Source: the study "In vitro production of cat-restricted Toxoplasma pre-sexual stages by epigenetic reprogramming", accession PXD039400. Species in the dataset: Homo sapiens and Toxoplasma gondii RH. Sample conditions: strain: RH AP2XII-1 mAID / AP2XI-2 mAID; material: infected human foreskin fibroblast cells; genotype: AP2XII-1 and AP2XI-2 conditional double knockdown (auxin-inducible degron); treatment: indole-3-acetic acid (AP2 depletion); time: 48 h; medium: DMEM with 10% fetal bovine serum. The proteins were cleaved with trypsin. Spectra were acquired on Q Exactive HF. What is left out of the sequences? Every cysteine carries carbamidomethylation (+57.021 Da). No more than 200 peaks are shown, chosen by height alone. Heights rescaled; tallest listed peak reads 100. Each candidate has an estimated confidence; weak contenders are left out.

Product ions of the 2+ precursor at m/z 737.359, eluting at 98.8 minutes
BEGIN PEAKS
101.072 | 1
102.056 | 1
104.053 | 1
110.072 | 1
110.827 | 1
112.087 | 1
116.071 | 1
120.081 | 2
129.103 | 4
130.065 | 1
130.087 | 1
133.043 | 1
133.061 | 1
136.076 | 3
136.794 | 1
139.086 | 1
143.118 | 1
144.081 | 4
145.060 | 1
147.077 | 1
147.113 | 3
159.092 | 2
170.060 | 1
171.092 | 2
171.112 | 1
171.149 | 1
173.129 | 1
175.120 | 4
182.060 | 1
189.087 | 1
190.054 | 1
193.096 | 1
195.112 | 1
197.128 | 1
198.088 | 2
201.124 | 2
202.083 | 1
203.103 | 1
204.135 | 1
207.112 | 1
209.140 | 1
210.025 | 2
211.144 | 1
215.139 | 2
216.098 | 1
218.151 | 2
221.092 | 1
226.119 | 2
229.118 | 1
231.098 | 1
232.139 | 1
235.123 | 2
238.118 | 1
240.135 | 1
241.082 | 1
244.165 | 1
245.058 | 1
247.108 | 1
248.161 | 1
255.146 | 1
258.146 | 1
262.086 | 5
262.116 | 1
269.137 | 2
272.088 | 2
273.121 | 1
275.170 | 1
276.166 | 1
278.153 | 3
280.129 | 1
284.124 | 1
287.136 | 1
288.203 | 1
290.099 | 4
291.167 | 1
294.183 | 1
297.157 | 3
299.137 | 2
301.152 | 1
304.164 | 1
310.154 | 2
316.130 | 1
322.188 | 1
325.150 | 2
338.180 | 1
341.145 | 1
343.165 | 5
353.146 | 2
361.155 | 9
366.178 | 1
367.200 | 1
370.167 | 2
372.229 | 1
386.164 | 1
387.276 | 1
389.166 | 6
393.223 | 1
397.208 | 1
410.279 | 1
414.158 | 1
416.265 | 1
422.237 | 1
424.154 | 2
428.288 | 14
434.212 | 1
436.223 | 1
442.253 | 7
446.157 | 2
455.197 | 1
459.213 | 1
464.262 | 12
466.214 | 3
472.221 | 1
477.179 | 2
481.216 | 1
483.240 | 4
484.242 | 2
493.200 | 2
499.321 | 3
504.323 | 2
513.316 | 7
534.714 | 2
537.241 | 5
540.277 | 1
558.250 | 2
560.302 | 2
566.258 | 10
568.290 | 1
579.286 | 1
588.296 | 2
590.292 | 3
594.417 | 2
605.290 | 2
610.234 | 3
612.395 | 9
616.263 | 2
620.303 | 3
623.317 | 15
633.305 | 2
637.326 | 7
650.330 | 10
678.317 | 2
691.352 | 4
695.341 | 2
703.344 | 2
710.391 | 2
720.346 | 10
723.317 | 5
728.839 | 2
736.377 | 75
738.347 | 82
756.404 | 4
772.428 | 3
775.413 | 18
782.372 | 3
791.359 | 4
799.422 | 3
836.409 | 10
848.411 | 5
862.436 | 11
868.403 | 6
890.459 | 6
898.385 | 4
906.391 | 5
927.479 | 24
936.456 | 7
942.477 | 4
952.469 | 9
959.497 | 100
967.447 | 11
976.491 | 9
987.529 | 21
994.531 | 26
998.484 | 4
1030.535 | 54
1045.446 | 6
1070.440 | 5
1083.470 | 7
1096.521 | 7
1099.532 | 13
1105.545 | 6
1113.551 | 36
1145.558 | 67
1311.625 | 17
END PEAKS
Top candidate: M(ox)NVWGNHDLLMK
Estimated probability: 90%
Molecular formula: C64H100N18O18S2
Explained intensity: 13%
Cleavages seen: 8 of 11
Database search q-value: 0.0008
Protein match: Cytochrome c oxidase subunit 2 (BN1205_067650, A0A0F7V207)
Residues: 230-241
Protein's organism: Toxoplasma gondii
Assignments: 104.05 imm M | 110.07 imm H | 129.10 y(1)-H2O | 130.09 y(1)-NH3 | 147.11 y(1) | 159.09 imm W | 198.09 b(2)-CH4SO | 245.06 b(2)-NH3 | 262.09 b(2) | 278.15 y(2) | 297.16 b(3)-CH4SO | 361.16 b(3) | 477.18 b(8)-NH3 2+ | 483.24 b(4)-CH4SO | 484.24 b(4)-CH4SO 13C | 504.32 y(4) | 728.84 p-NH3 2+ | 756.40 y(6) | 791.36 b(7)-CH4SO | 906.39 b(8)-CH4SO | 927.48 y(8) | 1083.47 b(9) | 1096.52 y(9)-NH3 | 1113.55 y(9)